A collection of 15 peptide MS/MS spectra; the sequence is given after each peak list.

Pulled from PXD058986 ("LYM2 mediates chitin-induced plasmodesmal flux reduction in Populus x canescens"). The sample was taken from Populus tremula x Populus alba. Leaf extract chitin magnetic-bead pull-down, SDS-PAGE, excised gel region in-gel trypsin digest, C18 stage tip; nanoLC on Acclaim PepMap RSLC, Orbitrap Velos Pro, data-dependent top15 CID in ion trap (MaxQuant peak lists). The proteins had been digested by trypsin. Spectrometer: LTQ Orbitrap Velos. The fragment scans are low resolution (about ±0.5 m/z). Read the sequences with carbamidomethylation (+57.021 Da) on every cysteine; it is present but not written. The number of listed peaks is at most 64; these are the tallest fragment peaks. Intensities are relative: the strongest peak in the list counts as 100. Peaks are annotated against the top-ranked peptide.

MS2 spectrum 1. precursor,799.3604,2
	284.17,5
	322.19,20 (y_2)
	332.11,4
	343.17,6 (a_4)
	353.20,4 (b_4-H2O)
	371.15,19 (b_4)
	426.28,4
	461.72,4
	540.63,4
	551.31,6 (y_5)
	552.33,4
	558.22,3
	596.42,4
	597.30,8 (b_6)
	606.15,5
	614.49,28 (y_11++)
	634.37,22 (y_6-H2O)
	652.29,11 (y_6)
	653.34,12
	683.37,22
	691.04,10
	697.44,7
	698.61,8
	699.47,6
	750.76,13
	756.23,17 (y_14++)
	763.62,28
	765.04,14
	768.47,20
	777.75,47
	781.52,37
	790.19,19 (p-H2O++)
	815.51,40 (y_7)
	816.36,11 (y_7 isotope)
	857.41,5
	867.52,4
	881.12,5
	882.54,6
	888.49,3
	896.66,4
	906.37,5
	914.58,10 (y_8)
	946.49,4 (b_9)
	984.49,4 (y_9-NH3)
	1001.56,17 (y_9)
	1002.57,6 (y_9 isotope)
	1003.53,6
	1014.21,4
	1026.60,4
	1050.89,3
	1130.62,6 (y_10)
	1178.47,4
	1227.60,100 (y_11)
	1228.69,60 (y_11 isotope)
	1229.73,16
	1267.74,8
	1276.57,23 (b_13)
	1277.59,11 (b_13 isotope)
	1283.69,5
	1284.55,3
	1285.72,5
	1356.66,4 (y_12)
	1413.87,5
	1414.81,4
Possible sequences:
1. SPGEPESVYTGGDFR: 0.99
Matched intensity: 56%; Backbone bonds with an ion: 10 of 14; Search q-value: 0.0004; Measured neutral mass: 1596.706 Da; Order taken from the database: P2-G3, G11-D13, F14-R15

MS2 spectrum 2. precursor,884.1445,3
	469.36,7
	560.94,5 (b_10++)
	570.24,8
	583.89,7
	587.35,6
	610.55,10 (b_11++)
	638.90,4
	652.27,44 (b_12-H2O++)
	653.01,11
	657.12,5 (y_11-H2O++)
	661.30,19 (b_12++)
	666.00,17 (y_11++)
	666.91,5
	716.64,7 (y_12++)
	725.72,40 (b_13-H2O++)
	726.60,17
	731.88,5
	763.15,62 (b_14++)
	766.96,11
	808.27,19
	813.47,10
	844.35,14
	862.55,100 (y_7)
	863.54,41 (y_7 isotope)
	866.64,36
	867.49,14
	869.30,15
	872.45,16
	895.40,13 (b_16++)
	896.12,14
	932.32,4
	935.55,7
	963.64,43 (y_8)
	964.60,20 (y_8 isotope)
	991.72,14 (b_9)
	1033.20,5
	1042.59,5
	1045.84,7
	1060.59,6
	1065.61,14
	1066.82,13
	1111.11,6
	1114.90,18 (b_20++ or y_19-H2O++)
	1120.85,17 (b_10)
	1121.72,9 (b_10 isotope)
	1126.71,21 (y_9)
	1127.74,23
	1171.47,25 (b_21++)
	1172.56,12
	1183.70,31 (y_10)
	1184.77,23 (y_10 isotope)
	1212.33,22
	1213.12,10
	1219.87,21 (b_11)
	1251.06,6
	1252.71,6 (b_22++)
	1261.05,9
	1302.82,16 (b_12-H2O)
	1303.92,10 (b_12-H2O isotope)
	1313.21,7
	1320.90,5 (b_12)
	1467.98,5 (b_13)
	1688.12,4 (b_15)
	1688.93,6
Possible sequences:
1. LPPPVLQFVEVTFGYTPDNLIYK: 0.90
Matched intensity: 63%; Backbone bonds with an ion: 10 of 22; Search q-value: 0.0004; Measured neutral mass: 2649.412 Da; Order taken from the database: L1-V9, P17-I21

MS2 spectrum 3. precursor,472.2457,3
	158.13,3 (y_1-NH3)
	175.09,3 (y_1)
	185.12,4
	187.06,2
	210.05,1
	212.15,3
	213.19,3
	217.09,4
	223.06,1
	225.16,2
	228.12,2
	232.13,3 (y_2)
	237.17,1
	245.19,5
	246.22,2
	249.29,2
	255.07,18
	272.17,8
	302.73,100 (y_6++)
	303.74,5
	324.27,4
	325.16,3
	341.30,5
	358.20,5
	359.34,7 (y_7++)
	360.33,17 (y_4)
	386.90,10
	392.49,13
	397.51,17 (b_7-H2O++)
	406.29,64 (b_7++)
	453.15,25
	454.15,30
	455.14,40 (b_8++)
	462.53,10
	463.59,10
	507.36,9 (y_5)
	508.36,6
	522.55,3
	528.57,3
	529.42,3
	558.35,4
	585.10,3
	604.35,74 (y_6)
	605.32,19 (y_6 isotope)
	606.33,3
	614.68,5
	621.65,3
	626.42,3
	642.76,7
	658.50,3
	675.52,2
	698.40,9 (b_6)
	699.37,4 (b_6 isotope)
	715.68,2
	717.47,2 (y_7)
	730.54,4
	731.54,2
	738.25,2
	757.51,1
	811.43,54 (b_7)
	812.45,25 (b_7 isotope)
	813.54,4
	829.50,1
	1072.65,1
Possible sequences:
1. GHNFELLPFGAGR: 0.99
Matched intensity: 65%; Backbone bonds with an ion: 6 of 12; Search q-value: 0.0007; Measured neutral mass: 1413.715 Da; Order taken from the database: G1-L6, G10-A11

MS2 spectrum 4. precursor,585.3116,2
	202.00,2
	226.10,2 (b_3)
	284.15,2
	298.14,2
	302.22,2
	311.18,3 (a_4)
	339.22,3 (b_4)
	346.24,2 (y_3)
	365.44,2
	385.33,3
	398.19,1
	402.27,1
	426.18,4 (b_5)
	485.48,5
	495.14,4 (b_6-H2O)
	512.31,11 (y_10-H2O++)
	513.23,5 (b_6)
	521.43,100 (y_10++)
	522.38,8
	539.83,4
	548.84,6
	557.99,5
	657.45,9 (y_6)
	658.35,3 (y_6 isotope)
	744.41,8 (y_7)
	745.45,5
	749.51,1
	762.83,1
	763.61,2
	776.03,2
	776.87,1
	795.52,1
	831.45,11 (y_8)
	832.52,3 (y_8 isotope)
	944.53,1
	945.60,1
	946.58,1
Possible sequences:
1. GAPLSSPVDQAK: 0.99
Matched intensity: 74%; Backbone bonds with an ion: 6 of 11; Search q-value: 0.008; Measured neutral mass: 1168.609 Da; Order taken from the database: G1-A2, P7-D9, Q10-K12

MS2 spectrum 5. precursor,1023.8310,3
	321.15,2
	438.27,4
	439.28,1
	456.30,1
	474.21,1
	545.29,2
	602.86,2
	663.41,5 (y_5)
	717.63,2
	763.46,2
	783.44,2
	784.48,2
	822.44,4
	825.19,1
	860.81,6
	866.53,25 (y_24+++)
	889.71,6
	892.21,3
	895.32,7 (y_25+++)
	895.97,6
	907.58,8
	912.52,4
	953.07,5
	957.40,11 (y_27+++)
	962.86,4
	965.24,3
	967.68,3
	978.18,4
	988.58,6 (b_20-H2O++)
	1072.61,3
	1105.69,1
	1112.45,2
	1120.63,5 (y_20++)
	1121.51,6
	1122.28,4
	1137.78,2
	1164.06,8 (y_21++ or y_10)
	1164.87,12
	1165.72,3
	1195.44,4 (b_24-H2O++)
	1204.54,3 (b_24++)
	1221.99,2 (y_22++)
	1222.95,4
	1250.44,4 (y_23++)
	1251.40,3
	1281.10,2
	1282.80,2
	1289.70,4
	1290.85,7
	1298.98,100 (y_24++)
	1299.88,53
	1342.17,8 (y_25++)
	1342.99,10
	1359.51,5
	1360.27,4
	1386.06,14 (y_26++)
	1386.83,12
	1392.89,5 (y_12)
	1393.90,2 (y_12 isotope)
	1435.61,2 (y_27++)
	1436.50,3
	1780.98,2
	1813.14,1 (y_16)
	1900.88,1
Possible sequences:
1. VTVSSPGDSPNTDGIHITQSTNVVLQDCK: 0.90
Matched intensity: 49%; Backbone bonds with an ion: 10 of 28; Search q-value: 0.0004; Measured neutral mass: 3068.471 Da; Order taken from the database: V1-T2, D8-S9, P10-D13, G14-I17, T18-V24, L25-K29

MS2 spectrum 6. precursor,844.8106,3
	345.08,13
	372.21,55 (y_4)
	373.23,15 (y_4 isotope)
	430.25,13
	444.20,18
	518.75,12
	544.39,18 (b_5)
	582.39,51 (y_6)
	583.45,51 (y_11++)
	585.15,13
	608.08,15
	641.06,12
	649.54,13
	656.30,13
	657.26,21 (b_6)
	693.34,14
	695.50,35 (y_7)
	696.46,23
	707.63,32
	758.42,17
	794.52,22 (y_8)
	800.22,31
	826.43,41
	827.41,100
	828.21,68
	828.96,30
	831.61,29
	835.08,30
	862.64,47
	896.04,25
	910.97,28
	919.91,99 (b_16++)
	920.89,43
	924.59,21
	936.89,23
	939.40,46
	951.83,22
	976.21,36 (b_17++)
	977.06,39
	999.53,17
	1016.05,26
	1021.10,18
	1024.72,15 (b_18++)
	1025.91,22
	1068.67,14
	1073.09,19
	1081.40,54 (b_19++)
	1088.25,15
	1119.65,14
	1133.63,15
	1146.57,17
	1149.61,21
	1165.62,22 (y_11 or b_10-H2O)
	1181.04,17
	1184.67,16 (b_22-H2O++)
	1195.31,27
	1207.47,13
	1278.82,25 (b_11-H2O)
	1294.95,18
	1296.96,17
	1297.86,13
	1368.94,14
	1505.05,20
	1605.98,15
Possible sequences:
1. TNTQVILNWLLAQENVLPIPGAK: 0.90
Matched intensity: 31%; Backbone bonds with an ion: 8 of 22; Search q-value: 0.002; Measured neutral mass: 2531.410 Da; Order taken from the database: T1-V5, L7-A12, Q13-N15, P20-K23

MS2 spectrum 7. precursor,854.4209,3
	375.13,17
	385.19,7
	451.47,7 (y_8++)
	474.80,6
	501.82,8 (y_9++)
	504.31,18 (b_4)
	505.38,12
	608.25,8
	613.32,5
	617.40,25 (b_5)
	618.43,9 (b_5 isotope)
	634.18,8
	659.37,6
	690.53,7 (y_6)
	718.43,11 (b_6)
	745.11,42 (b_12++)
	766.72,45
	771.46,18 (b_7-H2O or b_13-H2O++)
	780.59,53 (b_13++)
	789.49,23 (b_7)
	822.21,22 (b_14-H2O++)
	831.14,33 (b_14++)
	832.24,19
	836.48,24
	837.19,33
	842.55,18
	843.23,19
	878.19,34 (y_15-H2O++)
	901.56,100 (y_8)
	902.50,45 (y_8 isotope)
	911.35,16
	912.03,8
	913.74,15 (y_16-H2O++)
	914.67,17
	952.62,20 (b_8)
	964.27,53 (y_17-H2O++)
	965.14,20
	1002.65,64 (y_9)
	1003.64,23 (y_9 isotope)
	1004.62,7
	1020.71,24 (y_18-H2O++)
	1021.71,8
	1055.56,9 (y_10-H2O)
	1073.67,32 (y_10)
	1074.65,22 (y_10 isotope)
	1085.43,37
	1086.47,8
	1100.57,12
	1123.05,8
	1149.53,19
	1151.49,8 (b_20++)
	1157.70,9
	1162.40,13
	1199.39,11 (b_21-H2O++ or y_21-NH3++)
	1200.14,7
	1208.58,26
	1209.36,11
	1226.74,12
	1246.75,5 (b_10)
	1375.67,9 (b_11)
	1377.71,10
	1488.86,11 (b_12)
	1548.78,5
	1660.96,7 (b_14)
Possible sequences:
1. FVQEITAYFM(ox)ELATPNTEEAIK: 0.99
Matched intensity: 62%; Backbone bonds with an ion: 12 of 21; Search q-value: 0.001; Measured neutral mass: 2560.241 Da; Order taken from the database: F1-E4, F9-M10, P15-N16, T17-A20, I21-K22

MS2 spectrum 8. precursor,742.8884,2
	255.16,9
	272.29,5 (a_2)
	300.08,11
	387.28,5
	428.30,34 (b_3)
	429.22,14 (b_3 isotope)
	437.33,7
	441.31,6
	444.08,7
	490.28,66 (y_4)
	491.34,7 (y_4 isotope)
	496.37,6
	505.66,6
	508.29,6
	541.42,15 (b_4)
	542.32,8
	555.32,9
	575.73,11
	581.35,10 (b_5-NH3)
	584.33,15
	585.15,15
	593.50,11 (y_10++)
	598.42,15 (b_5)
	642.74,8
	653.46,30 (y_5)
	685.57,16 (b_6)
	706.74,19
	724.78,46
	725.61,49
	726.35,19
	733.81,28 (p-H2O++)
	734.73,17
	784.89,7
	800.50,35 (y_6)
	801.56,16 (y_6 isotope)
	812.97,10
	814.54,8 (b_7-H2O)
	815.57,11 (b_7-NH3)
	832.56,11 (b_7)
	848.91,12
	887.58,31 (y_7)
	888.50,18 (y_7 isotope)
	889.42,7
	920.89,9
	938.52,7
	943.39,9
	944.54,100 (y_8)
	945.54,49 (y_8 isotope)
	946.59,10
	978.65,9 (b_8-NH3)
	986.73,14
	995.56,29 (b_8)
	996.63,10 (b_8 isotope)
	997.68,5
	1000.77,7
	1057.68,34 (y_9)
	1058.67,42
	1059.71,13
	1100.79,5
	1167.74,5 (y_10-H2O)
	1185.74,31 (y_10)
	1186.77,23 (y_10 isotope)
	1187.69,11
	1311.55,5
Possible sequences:
1. WIQLGSFYPFAR: 0.99
Matched intensity: 60%; Backbone bonds with an ion: 7 of 11; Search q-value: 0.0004; Measured neutral mass: 1483.762 Da; Order taken from the database: W1-I2, P9-R12

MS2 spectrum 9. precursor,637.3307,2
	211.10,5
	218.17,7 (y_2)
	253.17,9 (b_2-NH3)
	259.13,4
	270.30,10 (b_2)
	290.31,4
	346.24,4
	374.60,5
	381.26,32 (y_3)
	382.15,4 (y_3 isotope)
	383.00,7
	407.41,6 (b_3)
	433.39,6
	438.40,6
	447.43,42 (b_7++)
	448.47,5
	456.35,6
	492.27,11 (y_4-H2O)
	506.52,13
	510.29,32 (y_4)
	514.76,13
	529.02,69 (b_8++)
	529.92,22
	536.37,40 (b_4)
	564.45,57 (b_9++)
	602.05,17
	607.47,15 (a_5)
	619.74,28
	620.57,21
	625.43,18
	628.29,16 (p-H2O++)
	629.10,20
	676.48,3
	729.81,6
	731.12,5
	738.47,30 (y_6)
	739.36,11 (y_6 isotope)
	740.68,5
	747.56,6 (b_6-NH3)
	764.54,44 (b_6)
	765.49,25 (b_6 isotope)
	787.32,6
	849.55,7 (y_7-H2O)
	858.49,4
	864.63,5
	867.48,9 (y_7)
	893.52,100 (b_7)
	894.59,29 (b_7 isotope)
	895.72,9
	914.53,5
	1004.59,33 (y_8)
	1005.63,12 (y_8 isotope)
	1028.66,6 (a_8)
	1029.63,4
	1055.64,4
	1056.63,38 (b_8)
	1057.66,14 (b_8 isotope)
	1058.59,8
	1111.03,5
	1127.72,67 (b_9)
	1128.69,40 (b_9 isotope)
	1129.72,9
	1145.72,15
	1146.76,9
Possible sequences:
1. LRHEVEEYAK: 0.99
Matched intensity: 73%; Backbone bonds with an ion: 7 of 9; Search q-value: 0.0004; Measured neutral mass: 1272.647 Da; Order taken from the database: L1-R2, V5-E6

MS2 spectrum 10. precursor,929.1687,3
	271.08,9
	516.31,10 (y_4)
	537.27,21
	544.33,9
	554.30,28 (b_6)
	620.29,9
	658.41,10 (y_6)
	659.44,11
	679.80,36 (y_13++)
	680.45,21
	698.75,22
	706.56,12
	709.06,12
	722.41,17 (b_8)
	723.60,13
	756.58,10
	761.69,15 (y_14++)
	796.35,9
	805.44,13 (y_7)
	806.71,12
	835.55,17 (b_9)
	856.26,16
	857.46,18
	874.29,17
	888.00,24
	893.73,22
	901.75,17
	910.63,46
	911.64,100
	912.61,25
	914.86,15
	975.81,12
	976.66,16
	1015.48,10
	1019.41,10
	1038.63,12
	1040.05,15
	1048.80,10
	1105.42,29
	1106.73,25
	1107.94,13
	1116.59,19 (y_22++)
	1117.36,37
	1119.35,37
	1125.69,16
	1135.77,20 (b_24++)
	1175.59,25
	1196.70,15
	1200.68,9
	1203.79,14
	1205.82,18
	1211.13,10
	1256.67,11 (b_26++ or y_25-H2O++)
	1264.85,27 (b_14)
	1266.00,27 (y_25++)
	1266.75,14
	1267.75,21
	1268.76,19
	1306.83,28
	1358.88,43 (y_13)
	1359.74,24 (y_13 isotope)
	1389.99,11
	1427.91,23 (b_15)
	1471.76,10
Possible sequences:
1. ALAANIPAITTGGIYPGVSNVM(ox)AAELVR: 0.90
Matched intensity: 27%; Backbone bonds with an ion: 9 of 27; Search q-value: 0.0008; Measured neutral mass: 2784.484 Da; Order taken from the database: A1-A3, A4-I6, P7-A8, T10-I14, P16-V21, E25-R28

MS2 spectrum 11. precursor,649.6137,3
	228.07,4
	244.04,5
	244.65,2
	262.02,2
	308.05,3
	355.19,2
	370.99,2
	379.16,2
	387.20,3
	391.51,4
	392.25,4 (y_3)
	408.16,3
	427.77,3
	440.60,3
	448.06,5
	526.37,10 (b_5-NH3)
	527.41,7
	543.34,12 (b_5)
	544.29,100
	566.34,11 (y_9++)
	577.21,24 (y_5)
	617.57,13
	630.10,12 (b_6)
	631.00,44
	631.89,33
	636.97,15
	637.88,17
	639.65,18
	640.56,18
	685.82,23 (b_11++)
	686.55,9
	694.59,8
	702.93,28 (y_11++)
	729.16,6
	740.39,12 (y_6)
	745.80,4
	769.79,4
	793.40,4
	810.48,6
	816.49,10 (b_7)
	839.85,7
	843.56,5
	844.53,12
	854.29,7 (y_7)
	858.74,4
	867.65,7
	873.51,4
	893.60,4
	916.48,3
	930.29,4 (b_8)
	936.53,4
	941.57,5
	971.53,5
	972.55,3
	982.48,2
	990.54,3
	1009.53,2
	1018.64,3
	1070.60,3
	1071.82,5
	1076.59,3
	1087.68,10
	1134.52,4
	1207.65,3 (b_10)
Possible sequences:
1. GPM(ox)QLSWNYNYGQCGR: 0.99
Matched intensity: 26%; Backbone bonds with an ion: 8 of 15; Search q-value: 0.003; Measured neutral mass: 1945.819 Da; Order taken from the database: G1-L5, G12-Q13, C14-R16

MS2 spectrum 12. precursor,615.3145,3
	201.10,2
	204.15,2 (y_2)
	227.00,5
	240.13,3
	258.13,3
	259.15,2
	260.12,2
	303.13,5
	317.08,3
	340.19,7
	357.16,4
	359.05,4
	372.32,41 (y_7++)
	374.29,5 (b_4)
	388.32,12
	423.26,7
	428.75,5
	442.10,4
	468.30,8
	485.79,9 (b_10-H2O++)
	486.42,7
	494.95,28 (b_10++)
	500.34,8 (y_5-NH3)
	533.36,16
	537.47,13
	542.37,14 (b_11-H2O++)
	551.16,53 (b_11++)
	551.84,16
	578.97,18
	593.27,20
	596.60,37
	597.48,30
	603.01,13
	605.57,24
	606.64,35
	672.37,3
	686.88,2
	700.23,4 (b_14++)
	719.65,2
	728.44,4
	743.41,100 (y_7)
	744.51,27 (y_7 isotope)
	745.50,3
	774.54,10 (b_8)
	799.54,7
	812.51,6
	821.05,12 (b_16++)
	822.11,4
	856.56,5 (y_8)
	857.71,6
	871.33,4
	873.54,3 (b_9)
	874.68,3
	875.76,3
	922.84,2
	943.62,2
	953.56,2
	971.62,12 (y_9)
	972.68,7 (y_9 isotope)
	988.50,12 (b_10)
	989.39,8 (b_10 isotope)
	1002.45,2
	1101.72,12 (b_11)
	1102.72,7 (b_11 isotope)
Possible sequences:
1. ASSKPSSEVDLPEAEIGK: 0.99
Matched intensity: 51%; Backbone bonds with an ion: 7 of 17; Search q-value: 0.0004; Measured neutral mass: 1842.922 Da; Order taken from the database: A1-K4, P5-E8, P12-A14, E15-I16, G17-K18

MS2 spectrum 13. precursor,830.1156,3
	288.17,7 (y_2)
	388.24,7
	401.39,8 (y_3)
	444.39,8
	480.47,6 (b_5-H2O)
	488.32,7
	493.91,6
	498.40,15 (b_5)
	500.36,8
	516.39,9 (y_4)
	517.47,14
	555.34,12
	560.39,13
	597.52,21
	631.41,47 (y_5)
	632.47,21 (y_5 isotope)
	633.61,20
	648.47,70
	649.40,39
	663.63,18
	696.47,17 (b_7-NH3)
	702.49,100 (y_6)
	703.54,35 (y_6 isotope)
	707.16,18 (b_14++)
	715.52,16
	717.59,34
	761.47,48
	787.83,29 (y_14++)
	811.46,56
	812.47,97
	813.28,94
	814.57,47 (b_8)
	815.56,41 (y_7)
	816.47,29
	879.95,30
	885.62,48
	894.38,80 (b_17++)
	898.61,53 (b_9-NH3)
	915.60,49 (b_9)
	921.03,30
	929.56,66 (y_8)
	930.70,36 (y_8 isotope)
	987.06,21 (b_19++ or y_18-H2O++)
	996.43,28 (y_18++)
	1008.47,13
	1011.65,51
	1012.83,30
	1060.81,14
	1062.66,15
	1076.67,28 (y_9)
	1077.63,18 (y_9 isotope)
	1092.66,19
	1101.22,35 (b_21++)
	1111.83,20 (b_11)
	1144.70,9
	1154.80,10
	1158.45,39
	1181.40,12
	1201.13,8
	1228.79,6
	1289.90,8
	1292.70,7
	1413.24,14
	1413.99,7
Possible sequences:
1. LLTAVSQTTPVTEAFNLADDILR: 0.99
Matched intensity: 46%; Backbone bonds with an ion: 12 of 22; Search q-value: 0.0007; Measured neutral mass: 2487.325 Da; Order taken from the database: L1-V5, S6-T8, P10-V11, T12-A14, L22-R23

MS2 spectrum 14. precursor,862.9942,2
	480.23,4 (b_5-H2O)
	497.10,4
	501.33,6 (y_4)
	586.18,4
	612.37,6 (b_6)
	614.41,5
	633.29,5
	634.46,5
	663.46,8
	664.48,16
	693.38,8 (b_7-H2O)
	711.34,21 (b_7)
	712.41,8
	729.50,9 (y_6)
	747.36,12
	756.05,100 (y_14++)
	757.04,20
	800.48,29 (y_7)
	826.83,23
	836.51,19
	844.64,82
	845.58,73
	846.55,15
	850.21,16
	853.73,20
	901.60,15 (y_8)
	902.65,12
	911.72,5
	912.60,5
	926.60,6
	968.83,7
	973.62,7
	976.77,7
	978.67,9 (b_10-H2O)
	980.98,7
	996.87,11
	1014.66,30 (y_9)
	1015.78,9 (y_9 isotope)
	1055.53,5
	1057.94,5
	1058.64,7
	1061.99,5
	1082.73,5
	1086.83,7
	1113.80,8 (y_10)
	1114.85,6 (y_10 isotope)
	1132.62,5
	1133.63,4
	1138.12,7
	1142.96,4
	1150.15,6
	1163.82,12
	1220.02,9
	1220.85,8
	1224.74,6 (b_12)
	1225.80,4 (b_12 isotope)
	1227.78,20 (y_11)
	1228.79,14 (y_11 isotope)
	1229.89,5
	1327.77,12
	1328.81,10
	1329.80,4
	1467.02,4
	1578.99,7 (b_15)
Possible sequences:
1. VDPSVNVLTADLQLIK: 0.99
Matched intensity: 37%; Backbone bonds with an ion: 9 of 15; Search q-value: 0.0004; Measured neutral mass: 1723.974 Da; Order taken from the database: V1-D2, P3-V5, D11-L12, Q13-I15

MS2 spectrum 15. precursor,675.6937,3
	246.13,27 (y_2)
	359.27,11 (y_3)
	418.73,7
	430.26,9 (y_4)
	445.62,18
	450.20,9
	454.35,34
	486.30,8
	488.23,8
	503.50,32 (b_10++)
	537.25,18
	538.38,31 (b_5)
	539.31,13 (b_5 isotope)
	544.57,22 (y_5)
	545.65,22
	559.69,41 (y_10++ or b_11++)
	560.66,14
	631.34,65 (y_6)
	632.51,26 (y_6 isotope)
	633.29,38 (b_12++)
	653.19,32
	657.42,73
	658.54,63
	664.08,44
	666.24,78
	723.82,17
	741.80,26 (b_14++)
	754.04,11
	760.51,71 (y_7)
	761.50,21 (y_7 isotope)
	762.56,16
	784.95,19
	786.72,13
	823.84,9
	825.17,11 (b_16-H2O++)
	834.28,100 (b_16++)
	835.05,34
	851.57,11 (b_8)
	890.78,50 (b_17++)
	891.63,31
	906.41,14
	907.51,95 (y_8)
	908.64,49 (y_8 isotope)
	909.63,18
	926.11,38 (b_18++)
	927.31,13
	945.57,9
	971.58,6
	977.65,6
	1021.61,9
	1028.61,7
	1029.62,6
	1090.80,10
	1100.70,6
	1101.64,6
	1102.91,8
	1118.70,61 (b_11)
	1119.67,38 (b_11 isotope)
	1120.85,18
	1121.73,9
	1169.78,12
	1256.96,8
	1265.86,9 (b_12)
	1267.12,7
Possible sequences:
1. VPVLETPDGPIFESNAIAR: 0.98
Matched intensity: 54%; Backbone bonds with an ion: 11 of 18; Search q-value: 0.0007; Measured neutral mass: 2024.059 Da; Order taken from the database: V1-E5, T6-D8, G9-P10